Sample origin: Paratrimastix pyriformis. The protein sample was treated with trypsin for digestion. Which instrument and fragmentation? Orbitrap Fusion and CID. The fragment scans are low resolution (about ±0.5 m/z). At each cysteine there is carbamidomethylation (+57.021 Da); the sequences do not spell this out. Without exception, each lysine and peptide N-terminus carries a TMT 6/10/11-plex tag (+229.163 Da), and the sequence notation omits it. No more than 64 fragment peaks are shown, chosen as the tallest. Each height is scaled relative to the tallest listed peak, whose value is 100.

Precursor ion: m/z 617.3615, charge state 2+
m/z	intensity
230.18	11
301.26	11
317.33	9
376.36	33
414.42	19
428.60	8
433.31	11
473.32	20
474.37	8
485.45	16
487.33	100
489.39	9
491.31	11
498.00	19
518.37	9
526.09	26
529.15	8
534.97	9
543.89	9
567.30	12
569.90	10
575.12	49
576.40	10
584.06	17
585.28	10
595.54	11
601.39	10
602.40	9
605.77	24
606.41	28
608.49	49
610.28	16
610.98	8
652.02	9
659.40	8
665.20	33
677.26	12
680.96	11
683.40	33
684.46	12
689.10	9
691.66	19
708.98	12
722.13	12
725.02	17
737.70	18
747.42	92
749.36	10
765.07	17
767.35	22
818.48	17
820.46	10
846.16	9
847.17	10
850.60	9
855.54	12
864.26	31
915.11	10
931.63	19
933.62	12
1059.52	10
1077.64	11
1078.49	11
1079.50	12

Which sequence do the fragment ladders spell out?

Neutral precursor mass: 1232.708 Da, from m/z 617.3615 at charge 2+.

y ions in order from the C-terminus, measured from water plus a proton (19.018):
y(n) 487.33: +468.31 = an unresolved gap
y(n) 602.40: +115.07 = D
y(n) 749.36: +146.96 = F
y(n) 820.46: +71.10 = A
y(n) 933.62: +113.16 = L/I
Mass difference, last y ion to MH+: 300.10 = A with the terminal +229.16

Start at 1.007 (a proton) and follow the b series from the N-terminus:
b1 301.26: +300.25 = A with the terminal +229.16
b2 414.42: +113.16 = L/I
b3 485.45: +71.03 = A
b5 747.42: +261.97 = a gap that could be D + F, or D + M(+15.99), or M + M, or V + Y
b6 818.48: +71.06 = A
b7 931.63: +113.15 = L/I
MH+ - H2O - last b ion: 284.08 = a gap that could be F + H, or H + M(+15.99), or Q + R

These singly charged ions give only part of the sequence: ALAFDAL<gap 284.08>. Any L could be I.

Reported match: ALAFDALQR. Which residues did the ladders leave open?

Gap 284.08 -> QR (284.160)
Calculated mass 1232.708 Da; observed 1232.708 Da.

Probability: 99%
Identified fragments:
487.33: y4
602.40: y5
749.36: y6
820.46: y7
933.62: y8
301.26: b1
414.42: b2
485.45: b3
747.42: b5
818.48: b6
931.63: b7
608.49: precursor-H2O(2+)